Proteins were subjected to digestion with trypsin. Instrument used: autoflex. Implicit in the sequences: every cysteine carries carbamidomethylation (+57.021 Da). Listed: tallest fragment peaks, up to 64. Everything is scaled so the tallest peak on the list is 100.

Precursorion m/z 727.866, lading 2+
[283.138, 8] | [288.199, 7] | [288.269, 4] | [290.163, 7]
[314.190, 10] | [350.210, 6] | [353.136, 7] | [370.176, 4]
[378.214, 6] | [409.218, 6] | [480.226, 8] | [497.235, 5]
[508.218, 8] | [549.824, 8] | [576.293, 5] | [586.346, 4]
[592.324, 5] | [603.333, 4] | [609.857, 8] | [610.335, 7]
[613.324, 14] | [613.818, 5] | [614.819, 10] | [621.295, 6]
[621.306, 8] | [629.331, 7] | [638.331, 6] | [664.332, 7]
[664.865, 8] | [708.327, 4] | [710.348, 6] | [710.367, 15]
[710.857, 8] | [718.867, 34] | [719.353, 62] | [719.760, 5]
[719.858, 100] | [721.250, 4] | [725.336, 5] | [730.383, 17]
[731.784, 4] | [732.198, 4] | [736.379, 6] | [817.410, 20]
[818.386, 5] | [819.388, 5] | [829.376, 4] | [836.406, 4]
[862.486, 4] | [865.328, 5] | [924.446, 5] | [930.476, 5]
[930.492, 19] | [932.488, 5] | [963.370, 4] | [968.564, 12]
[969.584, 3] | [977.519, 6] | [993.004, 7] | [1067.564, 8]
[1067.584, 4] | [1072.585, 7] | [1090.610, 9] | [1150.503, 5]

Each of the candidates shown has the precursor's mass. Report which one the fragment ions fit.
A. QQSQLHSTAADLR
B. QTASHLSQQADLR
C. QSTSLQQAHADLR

(B)

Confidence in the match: 99%
Fragment assignments:
precursor-NH3^2 M+1 719.86
precursor-NH3^2 719.35
precursor-H2O^2 718.87
y7 817.41
y8 930.49
y6 730.38
y11^2 613.32
b3-H2O 283.14
b5-NH3 508.22
y9 1067.56
a6 610.34
y2 288.20
y7^2 409.22
b6 638.33
b6-NH3 621.30
b11-NH3 1150.50
b8-NH3 836.41
b4-H2O 370.18
b7-NH3 708.33